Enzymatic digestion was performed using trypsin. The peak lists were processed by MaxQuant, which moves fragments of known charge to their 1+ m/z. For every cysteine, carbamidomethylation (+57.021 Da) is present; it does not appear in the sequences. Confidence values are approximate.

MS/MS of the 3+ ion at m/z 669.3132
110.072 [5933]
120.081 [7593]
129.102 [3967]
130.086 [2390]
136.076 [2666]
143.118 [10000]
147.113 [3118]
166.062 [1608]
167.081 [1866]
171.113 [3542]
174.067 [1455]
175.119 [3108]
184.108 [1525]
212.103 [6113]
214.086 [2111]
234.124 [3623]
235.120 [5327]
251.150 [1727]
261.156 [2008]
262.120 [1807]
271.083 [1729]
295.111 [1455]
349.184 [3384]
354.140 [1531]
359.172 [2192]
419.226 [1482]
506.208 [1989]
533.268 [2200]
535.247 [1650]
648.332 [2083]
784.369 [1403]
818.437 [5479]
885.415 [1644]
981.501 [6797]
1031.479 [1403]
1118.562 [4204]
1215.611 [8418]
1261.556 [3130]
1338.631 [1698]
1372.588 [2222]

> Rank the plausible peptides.
AVNFDEDPHYGILADSSR
Match confidence: very high, 99%

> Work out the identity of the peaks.
mz,ion
143.118,a2
1215.611,y11
120.081,immonium F
981.501,y9
110.072,immonium H
818.437,y8
235.120,internal PH
1118.562,y10
234.124,internal NF-CO
171.113,b2
349.184,y3
175.119,y1
136.076,immonium Y
648.332,y6
262.120,internal NF
535.247,y5

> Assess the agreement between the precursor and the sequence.
Calculation gives m/z 669.3132, hence an error of 0.0 ppm.

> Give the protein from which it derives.
Cytokine receptor (LOC118281769, A0A9R0ETD7, Spodoptera frugiperda), residues 833 to 850; number of other genes with the same peptide: 2.

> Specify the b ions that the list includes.
b2.

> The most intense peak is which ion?
m/z 143.118 is assigned as a2, that is, the first 2 residues (AV), charge 1+, minus CO.